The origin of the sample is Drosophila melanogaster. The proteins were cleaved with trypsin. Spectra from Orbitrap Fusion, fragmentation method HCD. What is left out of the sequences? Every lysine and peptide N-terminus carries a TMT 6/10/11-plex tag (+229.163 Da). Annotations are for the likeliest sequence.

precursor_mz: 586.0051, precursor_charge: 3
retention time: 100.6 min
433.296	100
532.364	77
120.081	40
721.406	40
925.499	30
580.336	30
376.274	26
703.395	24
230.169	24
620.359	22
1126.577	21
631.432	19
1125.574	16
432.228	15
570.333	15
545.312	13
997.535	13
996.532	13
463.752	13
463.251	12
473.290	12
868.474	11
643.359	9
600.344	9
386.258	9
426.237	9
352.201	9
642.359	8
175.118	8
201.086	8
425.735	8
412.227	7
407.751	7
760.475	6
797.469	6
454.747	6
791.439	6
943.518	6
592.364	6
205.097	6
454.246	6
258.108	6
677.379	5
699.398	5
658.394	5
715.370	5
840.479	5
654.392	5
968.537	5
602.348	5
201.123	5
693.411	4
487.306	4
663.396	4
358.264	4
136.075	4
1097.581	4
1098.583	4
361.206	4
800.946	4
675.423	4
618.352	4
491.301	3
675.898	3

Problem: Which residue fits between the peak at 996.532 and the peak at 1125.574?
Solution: The separation is 129.042, consistent with glutamate (E) at residue mass 129.043.

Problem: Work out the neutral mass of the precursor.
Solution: The neutral mass is 1754.993 Da, from (m/z − 1.00728) × 3.

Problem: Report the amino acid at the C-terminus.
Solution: That is lysine (K).

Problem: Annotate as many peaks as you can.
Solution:
376.274	y1 +K
433.296	y2 +G
532.364	y3 +V
631.432	y4 +V
760.475	y5 +E
642.359	y10^2+
386.258	b2 +GV
473.290	b3 +S
620.359	b4 +F
721.406	b5 +T
868.474	b6 +F
925.499	b7 +G
996.532	b8 +A
1125.574	b9 +E
602.348	b4-18
703.395	b5-18
358.264	a2
592.364	a4
693.411	a5
840.479	a6
968.537	a8
1097.581	a9
201.086	int. AE
205.097	int. FG
258.108	int. GAE
120.081	imm F
230.169	whole tag
997.535	b8 iso1
1098.583	a9 iso1
1126.577	b9 iso1

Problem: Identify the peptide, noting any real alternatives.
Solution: GVSFTFGAEVVGK
Chance of being right: 99%

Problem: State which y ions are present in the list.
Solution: y1, y2, y3, y4, y5 and y10.

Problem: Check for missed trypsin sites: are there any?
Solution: It has none.